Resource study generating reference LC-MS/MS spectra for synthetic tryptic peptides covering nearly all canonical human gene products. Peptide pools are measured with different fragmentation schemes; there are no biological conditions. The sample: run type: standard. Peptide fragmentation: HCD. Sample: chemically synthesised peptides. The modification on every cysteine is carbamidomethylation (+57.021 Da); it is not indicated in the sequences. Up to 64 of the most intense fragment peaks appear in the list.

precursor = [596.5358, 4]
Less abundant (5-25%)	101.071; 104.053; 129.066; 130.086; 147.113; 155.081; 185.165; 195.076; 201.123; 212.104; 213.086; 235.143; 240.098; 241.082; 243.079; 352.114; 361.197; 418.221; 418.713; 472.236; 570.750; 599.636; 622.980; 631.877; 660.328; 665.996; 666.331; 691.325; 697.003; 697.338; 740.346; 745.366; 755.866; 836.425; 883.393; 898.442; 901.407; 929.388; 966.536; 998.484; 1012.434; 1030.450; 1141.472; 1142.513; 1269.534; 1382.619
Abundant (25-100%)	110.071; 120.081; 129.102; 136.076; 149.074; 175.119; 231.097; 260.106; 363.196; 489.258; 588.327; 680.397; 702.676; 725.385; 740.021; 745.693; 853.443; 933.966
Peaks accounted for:
* 175.119 = y1
* 361.197 = y2
* 489.258 = y3
* 588.327 = y4
* 725.385 = y5
* 363.196 = y5++
* 853.443 = y6
* 966.536 = y7
* 898.442 = y14++
* 933.966 = y15++
* 622.980 = y15+++
* 998.484 = y16++
* 665.996 = y16+++
* 260.106 = b2
* 472.236 = y3-NH3
* 836.425 = y6-NH3
* 418.713 = y6-NH3++
* 243.079 = b2-NH3
* 101.071 = imm(Q)
* 104.053 = imm(M)
* 110.071 = imm(H)
* 666.331 = y16+++ isotope
Match: MQQEAAQRESEELQHVQWR
Confidence: firm, 99%
Runners-up: none
Theoretical neutral mass: 2382.1135 Da
Mass error: +0.3 ppm
Precursor neutral mass: 2382.114 Da
Residues the ladder does not order: M1-Q2, A6-E12